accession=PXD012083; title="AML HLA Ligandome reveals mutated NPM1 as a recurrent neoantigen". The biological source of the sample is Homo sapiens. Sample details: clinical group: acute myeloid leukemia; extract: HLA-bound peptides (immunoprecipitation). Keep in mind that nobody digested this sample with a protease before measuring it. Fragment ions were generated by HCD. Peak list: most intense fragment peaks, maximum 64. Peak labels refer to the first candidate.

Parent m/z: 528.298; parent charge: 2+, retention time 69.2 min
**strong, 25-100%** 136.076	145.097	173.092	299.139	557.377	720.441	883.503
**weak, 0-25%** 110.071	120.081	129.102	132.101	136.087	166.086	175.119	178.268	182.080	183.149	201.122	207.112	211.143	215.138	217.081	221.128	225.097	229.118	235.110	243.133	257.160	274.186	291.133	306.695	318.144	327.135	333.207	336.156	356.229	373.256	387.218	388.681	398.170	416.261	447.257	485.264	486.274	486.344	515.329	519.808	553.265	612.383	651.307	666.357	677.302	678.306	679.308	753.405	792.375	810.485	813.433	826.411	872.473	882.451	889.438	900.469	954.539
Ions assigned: [(175.12, "y1 +R"), (274.19, "y2 +V"), (373.26, "y3 +V"), (486.34, "y4 +L"), (557.38, "y5 +A"), (720.44, "y6 +Y"), (883.50, "y7 +Y"), (954.54, "y8 +A"), (173.09, "b2 +TA"), (336.16, "b3 +Y"), (257.16, "y2-NH3"), (356.23, "y3-NH3"), (318.14, "b3-H2O"), (145.10, "a2"), (299.14, "int YY-CO"), (327.14, "int YY"), (398.17, "int AYY"), (447.26, "int YALV"), (136.08, "imm(Y)")]
Proposed sequence: TAYYALVVR
Chance of being right: 0.99
Formula: C50H78N12O13; Calculated monoisotopic mass: 1054.5811 Da; Bonds covered: 8 of 8; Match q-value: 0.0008; Measured neutral mass: 1054.581 Da